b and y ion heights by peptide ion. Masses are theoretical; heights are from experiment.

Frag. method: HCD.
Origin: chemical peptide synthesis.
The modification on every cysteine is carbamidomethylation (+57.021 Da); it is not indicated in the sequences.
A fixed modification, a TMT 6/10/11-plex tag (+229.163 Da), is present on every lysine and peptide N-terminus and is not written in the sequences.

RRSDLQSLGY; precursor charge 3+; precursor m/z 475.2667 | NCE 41
[182.08, 770] y1
[239.10, 240] y2
[271.69, 100] b2^2
[315.21, 60] b3^2
[372.72, 1000] b4^2
[386.27, 30] b1
[429.26, 250] b5^2
[493.29, 550] b6^2
[536.81, 210] b7^2
[593.35, 40] b8^2
[621.86, 40] b9^2
[744.43, 30] b4
[857.52, 20] b5
[985.57, 20] b6
[1072.61, 10] b7

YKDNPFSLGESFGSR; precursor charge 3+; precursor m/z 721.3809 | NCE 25
[175.12, 40] y1
[375.75, 20] b2^2
[393.23, 10] b1
[433.26, 1000] b3^2
[466.24, 20] y4
[490.28, 270] b4^2
[538.81, 50] b5^2
[553.27, 90] y5
[592.29, 40] y11^2
[612.34, 200] b6^2
[655.86, 160] b7^2
[682.32, 20] y6
[712.40, 160] b8^2
[739.34, 150] y7
[740.91, 50] b9^2
[805.43, 150] b10^2
[848.95, 50] b11^2
[922.49, 20] b12^2
[939.45, 120] y9
[951.00, 30] b13^2
[994.51, 50] b14^2
[1086.52, 20] y10
[1183.57, 80] y11
[1297.62, 220] y12

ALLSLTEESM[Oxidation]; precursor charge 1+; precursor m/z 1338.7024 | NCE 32
[166.05, 20] y1
[253.09, 40] y2
[301.21, 300] b1
[414.29, 610] b2
[527.38, 840] b3
[612.22, 40] y5
[614.41, 1000] b4
[727.49, 720] b5
[828.54, 660] b6
[957.58, 750] b7
[1038.50, 20] y9
[1086.62, 970] b8
[1173.66, 700] b9

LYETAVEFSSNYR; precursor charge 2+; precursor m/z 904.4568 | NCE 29
[175.12, 250] y1
[338.18, 100] y2
[343.25, 1000] b1
[452.23, 30] y3
[506.32, 380] b2
[539.26, 70] y4
[626.29, 100] y5
[635.36, 580] b3
[736.41, 270] b4
[773.36, 510] y6
[807.45, 380] b5
[902.40, 280] y7
[906.51, 420] b6
[1001.47, 210] y8
[1035.56, 490] b7
[1072.51, 210] y9
[1173.55, 360] y10
[1182.62, 110] b8
[1269.66, 50] b9
[1302.60, 180] y11
[1465.66, 380] y12
[1470.73, 40] b11
[1633.79, 30] b12

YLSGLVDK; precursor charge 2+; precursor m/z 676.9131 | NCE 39
[376.28, 1000] y1
[393.23, 710] b1
[491.30, 220] y2
[506.32, 270] b2
[590.37, 140] y3
[593.35, 130] b3
[650.37, 160] b4
[703.46, 40] y4
[760.48, 100] y5
[763.46, 150] b5
[847.51, 160] y6
[862.52, 70] b6
[960.59, 110] y7
[977.55, 150] b7

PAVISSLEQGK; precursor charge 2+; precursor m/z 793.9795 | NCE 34
[327.22, 30] b1
[376.28, 290] y1
[398.26, 790] b2
[433.30, 400] y2
[497.33, 1000] b3
[561.36, 380] y3
[610.41, 480] b4
[690.40, 230] y4
[697.44, 240] b5
[784.48, 150] b6
[803.48, 120] y5
[890.51, 210] y6
[897.56, 110] b7
[977.55, 510] y7
[1026.60, 170] b8
[1090.63, 350] y8
[1154.66, 70] b9
[1189.70, 100] y9
[1211.68, 30] b10
[1260.74, 50] y10

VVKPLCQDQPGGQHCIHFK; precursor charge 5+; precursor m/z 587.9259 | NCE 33
[329.24, 90] b1
[330.71, 60] y3^2
[376.28, 270] y1
[393.29, 1000] b3^2
[428.31, 60] b2
[438.23, 20] y9^3
[441.81, 70] b4^2
[467.26, 60] y5^2
[470.58, 170] y10^3
[498.35, 950] b5^2
[523.34, 310] y2
[535.79, 140] y6^2
[578.37, 390] b6^2
[599.82, 10] y7^2
[628.33, 40] y8^2
[642.40, 120] b7^2
[656.84, 200] y9^2
[660.40, 260] y3
[699.91, 390] b8^2
[705.37, 530] y10^2
[763.94, 70] b9^2
[773.49, 70] y4
[785.56, 20] b3
[933.52, 70] y5
[1070.58, 30] y6

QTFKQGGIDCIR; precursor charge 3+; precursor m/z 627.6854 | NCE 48
[120.08, 560] F immonium
[175.12, 940] y1
[288.20, 140] y2
[358.23, 600] b1
[448.23, 1000] y3
[459.28, 340] b2
[482.31, 130] b4^2
[546.33, 80] b5^2
[563.26, 60] y4
[574.85, 70] b6^2
[603.36, 150] b7^2
[606.34, 150] b3
[676.34, 40] y5
[717.41, 70] b9^2
[733.37, 40] y6
[790.39, 120] y7
[918.45, 50] y8

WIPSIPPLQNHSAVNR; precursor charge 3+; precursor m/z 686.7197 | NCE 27
[175.12, 20] y1
[289.16, 10] y2
[342.18, 20] y6^2
[399.20, 20] y7^2
[416.25, 30] b1
[459.27, 20] y4
[463.23, 10] y8^2
[529.33, 100] b2
[546.30, 50] y5
[568.30, 30] y10^2
[616.83, 1000] y11^2
[673.37, 20] y12^2
[683.36, 30] y6
[713.42, 100] b4
[756.93, 20] b11^2
[765.41, 40] y14^2
[797.40, 50] y7
[826.50, 390] b5
[925.46, 40] y8
[942.52, 10] b15^2
[1038.54, 20] y9
[1135.60, 60] y10
[1232.65, 40] y11

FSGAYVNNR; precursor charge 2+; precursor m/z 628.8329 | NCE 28
[175.12, 1000] y1
[289.16, 88] y2
[377.24, 544] b1
[403.20, 59] y3
[464.27, 191] b2
[502.27, 59] y4
[592.33, 338] b4
[665.34, 88] y5
[736.37, 44] y6
[755.39, 456] b5
[793.40, 147] y7
[854.46, 309] b6
[880.43, 368] y8
[968.50, 147] b7
[1082.55, 206] b8

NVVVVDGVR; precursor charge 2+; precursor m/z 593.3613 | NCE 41
[175.12, 430] y1
[274.19, 20] y2
[331.21, 1000] y3
[344.21, 350] b1
[443.28, 350] b2
[446.24, 30] y4
[542.35, 410] b3
[545.30, 30] y5
[641.42, 250] b4
[644.37, 40] y6
[740.49, 40] b5
[743.44, 50] y7
[842.51, 40] y8
[855.51, 90] b6
[912.54, 40] b7

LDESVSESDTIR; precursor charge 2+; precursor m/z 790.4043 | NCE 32
[175.12, 760] y1
[288.20, 60] y2
[343.25, 300] b1
[389.25, 1000] y3
[458.28, 730] b2
[504.28, 50] y4
[587.32, 290] b3
[591.31, 310] y5
[674.36, 300] b4
[720.35, 40] y6
[773.42, 440] b5
[807.38, 180] y7
[860.46, 190] b6
[906.45, 120] y8
[989.50, 300] b7
[993.48, 290] y9
[1076.53, 90] b8
[1122.53, 490] y10
[1191.56, 690] b9
[1237.55, 360] y11
[1292.61, 220] b10
[1405.69, 180] b11